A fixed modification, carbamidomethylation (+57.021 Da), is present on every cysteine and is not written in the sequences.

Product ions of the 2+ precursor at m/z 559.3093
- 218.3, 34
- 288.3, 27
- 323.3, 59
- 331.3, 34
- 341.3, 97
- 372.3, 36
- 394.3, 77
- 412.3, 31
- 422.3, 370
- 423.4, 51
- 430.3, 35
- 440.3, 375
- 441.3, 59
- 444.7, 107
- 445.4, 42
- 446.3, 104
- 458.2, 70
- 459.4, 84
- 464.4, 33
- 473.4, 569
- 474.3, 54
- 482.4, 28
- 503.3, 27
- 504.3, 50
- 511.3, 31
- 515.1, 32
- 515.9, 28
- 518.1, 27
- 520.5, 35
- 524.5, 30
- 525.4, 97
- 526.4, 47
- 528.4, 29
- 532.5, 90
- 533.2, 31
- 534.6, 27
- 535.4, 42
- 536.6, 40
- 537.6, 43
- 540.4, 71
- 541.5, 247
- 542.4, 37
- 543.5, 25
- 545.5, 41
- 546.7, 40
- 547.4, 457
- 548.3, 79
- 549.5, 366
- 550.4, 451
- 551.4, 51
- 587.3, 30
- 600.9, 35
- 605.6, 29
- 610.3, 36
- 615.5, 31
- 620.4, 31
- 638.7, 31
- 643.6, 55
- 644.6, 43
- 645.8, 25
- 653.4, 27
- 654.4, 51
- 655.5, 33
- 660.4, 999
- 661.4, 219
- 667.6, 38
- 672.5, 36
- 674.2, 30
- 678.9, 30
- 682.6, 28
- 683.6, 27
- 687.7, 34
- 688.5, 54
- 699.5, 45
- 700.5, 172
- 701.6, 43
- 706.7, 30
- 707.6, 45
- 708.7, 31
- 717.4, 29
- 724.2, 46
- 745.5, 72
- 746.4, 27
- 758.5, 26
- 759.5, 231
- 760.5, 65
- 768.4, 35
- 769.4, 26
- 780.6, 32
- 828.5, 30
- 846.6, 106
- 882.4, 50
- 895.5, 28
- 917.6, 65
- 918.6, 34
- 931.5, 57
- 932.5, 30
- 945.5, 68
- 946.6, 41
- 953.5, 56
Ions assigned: 218.3 y2, 446.3 y4, 547.4 y5, 660.4 y6, 759.5 y7, 846.6 y8, 917.6 y9, 459.4 y9 2+, 458.2 b5, 828.5 y8-H2O, 341.3 b4-H2O, 440.3 b5-H2O, 654.4 b7-H2O, 550.4 parent-H2O 2+, 441.3 b5-H2O iso1, 548.3 y5 iso1, 661.4 y6 iso1, 760.5 y7 iso1, 918.6 y9 iso1
Likeliest peptide: EAASVITDIAK
Confidence: very strong
Also possible: none found
Chemical formula: C48H84N12O18 | Calculated monoisotopic mass: 1116.6027 Da | Intensity explained: 43% | Bond coverage: 7 of 10 | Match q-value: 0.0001 | Observed mass: 1116.604 Da | Stretches of unproven order: E1-A2, D8-I9, A10-K11

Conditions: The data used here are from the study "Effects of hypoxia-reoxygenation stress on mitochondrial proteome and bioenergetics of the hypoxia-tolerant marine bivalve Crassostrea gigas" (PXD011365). The sample comes from Magallana gigas. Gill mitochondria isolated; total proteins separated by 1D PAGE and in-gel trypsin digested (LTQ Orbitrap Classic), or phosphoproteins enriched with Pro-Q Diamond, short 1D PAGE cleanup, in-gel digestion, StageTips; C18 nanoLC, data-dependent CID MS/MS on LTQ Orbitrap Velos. Conditions of this sample: material: gill mitochondria; extract: phosphoprotein-enriched mitochondrial proteins. The peptides result from digestion with trypsin. Fragment tolerance: 0.5 m/z.